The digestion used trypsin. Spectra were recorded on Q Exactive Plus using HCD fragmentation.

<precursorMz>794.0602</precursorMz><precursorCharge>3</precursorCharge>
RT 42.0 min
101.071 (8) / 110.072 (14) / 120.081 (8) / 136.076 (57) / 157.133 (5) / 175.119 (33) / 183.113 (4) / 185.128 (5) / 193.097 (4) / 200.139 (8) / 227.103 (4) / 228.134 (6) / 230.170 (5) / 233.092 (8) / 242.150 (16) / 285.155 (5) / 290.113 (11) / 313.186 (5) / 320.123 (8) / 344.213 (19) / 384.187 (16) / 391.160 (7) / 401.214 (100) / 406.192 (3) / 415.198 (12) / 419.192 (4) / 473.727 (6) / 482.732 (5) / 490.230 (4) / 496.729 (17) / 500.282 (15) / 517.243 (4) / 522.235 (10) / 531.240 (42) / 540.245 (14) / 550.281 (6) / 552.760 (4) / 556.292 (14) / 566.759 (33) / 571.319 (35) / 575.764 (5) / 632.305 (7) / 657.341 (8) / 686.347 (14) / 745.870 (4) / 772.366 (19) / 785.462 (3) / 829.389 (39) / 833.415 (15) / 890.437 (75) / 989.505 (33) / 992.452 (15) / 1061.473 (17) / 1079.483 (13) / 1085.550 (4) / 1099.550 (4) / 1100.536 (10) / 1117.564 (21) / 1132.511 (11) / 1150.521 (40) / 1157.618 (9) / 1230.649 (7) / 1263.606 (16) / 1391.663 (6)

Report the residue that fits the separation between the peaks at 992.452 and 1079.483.
Gap of 87.031 observed, consistent with residue mass 87.032 for serine (S).

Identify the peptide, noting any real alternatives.
(tmt)-NPDTDGYSAIQVGFDAVPER
P(correct): 99%

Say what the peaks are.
{"y1": 175.12, "y3": 401.21, "y4": 500.28, "y5": 571.32, "y6": 686.35, "y7": 833.42, "y8": 890.44, "y9": 989.51, "y10": 1117.56, "y11": 1230.65, "b1": 344.21, "b3": 556.29, "b4": 657.34, "b5": 772.37, "b6": 829.39, "b7": 992.45, "b8": 1079.48, "b9": 1150.52, "b10": 1263.61, "b11": 1391.66, "y3-17": 384.19, "y10-18": 1099.55, "y10-17": 1100.54, "y10-18^2+": 550.28, "b8-18": 1061.47, "b9-18": 1132.51, "int AI-28": 157.13, "int AI": 185.13, "int QV-28": 200.14, "int PE": 227.10, "int QV": 228.13, "int IQ": 242.15, "int QVG": 285.16, "int AIQ": 313.19, "int GFD": 320.12, "int GFDA": 391.16, "int VGFD": 419.19, "immonium Q": 101.07, "immonium F": 120.08, "immonium Y": 136.08, "whole tag": 230.17}

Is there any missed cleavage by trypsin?
Missed cleavages: none.

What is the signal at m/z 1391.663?
That's b11 at m/z 1391.663, in other words the first 11 residues (NPDTDGYSAIQ), charge 1+.

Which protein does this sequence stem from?
Large ribosomal subunit protein uL3 (rplC, A0A6P1ZDV1), residues 40 to 59.